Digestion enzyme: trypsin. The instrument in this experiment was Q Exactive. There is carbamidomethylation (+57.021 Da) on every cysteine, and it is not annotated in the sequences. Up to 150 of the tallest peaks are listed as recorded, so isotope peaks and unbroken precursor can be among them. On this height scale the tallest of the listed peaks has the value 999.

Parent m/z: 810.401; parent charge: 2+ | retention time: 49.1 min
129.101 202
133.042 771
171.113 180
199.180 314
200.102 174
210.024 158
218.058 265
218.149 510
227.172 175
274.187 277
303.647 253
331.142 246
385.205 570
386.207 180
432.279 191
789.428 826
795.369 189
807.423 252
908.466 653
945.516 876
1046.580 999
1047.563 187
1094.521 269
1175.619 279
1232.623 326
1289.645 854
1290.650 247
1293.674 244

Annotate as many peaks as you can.
129.101 -> y1-H2O | 133.042 -> C(cam) immonium | 171.113 -> b2 | 218.058 -> int GC | 218.149 -> y2 | 331.142 -> b3 | 385.205 -> int GVDL | 386.207 -> int GVDL isotope | 432.279 -> y4 | 789.428 -> y7 | 945.516 -> y9 | 1046.580 -> y10 | 1175.619 -> y11 | 1232.623 -> y12 | 1289.645 -> y13 | 1290.650 -> y13 isotope

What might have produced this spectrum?
IGCGGETGVDLETLAK - firm

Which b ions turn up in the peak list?
b2 and b3.